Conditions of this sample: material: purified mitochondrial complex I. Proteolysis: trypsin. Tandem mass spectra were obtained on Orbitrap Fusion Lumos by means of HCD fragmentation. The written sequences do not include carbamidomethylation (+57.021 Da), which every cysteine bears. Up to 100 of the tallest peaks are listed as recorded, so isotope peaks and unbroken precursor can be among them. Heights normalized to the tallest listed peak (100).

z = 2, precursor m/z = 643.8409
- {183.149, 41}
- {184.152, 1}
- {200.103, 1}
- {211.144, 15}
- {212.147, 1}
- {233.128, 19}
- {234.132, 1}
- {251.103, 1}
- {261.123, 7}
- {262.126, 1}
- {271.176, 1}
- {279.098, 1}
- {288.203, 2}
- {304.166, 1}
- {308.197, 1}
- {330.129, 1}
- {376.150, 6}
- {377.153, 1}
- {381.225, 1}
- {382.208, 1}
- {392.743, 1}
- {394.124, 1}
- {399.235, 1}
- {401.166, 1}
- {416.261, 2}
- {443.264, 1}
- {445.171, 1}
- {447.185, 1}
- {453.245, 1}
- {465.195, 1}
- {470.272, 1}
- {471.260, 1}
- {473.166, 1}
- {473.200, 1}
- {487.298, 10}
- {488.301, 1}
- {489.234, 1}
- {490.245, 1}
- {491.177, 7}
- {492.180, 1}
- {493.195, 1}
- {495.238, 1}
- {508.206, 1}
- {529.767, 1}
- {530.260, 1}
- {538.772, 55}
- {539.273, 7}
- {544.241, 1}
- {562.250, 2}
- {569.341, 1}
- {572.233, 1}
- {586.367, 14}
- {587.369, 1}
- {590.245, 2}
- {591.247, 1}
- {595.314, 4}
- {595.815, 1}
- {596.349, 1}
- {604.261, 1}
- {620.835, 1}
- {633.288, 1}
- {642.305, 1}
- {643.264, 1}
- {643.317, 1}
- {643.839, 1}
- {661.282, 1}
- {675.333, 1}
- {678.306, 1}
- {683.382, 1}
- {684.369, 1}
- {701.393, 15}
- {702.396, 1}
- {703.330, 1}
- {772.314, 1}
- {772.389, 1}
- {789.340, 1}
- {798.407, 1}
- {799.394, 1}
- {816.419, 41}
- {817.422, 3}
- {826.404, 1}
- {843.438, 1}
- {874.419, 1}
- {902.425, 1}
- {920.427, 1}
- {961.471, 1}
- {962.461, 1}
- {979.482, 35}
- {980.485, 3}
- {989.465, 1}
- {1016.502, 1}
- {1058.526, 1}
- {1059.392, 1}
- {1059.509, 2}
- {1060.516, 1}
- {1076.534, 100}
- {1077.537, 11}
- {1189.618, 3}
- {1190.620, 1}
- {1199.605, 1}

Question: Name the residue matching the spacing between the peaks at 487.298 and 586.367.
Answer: Subtraction gives 99.069, which matches the residue mass of valine (V) (99.068).

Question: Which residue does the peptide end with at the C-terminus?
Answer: Residue: arginine (R).

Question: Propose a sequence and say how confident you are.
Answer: PLPYDDVAQLR (near certain)

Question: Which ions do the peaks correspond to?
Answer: y2 288.203 | y3 416.261 | y4 487.298 | y5 586.367 | y6 701.393 | y7 816.419 | y8 979.482 | y8++ 490.245 | y9 1076.534 | y9++ 538.772 | y10 1189.618 | y10++ 595.314 | b2 211.144 | b3 308.197 | b4 471.260 | y2-NH3 271.176 | y3-NH3 399.235 | y4-NH3 470.272 | y5-NH3 569.341 | y6-H2O 683.382 | y6-NH3 684.369 | y7-H2O 798.407 | y7-NH3 799.394 | y8-H2O 961.471 | y8-NH3 962.461 | y9-H2O 1058.526 | y9-NH3 1059.509 | y9-H2O++ 529.767 | y9-NH3++ 530.260 | b4-H2O 453.245 | a2 183.149 | a4 443.264 | precursor++ 643.839 | internal AQ 200.103 | internal PY-CO 233.128 | internal YD-CO 251.103 | internal PY 261.123 | internal YD 279.098 | internal DDV 330.129 | internal PYD 376.150 | internal YDD 394.124 | internal DDVA 401.166 | internal LPYD 489.234 | internal PYDD 491.177 | internal YDDV 493.195 | internal PYDDV 590.245 | internal PYDDVA 661.282 | a2 iso1 184.152 | b2 iso1 212.147 | internal PY-CO iso1 234.132 | internal PY iso1 262.126 | internal PYD iso1 377.153 | y4 iso1 488.301 | internal PYDD iso1 492.180 | y9++ iso1 539.273 | y5 iso1 587.369 | internal PYDDV iso1 591.247 | y10++ iso1 595.815 | y6 iso1 702.396 | y7 iso1 817.422 | y8 iso1 980.485 | y9-NH3 iso1 1060.516 | y9 iso1 1077.537 | y10 iso1 1190.620